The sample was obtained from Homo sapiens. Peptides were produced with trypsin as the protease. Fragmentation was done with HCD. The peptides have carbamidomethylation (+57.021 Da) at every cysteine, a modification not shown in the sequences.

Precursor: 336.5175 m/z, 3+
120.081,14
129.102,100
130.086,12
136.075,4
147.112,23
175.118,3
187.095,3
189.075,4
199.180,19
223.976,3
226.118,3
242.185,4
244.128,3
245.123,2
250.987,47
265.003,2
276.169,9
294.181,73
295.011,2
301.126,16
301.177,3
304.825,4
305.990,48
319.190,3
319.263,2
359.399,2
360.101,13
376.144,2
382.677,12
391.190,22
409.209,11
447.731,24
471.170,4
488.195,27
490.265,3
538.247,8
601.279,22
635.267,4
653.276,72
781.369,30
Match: IIKDEDFK
Confidence: confident, 99%
PTMs: none
Monoisotopic mass: 1006.5335 Da
Mass error: -2.8 ppm
From protein: Thioredoxin domain-containing protein 3 (NME8, Q8N427)
Position in protein: 337-344
Protein's organism: Homo sapiens
Residues the ladder does not order: none
Fragment annotation:
120.081: imm(F)
129.102: y1-H2O
130.086: y1-NH3
147.112: y1
199.180: a2
242.185: int(IK)
244.128: int(KD)
276.169: y2-H2O
294.181: y2
360.101: int(DED)
382.677: y6-NH3++
391.190: y6++
409.209: y3
447.731: y7++
488.195: int(KDED)
538.247: y4
635.267: y5-H2O
653.276: y5
781.369: y6